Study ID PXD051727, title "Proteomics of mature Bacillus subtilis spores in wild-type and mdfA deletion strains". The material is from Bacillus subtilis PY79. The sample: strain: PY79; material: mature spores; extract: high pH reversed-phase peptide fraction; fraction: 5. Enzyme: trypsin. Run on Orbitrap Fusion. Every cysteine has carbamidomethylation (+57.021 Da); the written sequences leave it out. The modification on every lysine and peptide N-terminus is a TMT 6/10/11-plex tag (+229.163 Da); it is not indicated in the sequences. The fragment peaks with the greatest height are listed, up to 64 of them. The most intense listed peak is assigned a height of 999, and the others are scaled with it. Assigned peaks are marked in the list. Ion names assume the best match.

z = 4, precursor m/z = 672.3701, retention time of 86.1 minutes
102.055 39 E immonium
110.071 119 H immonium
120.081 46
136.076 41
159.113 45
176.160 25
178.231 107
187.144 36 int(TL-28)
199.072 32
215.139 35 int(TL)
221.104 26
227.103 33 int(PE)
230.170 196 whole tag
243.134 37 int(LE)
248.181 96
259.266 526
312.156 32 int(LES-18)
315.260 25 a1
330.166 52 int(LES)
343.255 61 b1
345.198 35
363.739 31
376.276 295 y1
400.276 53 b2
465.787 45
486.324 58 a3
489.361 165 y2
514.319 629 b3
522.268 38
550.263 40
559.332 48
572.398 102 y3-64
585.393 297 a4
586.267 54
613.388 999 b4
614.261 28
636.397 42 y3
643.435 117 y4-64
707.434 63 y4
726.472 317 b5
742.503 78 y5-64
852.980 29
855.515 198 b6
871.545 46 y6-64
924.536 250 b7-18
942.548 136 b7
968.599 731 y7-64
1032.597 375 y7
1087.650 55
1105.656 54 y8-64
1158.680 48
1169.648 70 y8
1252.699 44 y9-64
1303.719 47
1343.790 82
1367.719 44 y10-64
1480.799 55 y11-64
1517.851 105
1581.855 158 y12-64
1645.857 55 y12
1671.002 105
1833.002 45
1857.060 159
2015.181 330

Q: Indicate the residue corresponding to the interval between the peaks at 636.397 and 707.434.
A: The residue matching the gap of 71.037 is alanine (A), residue mass 71.037.

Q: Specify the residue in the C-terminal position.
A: K (lysine).

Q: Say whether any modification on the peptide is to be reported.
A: Yes. Mods: oxidation on M12 and oxidation on M18.

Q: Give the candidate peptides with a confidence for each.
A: LGNVLESVTLDM[Oxidation]HPEVAM[Oxidation]IK (almost certain, 99%)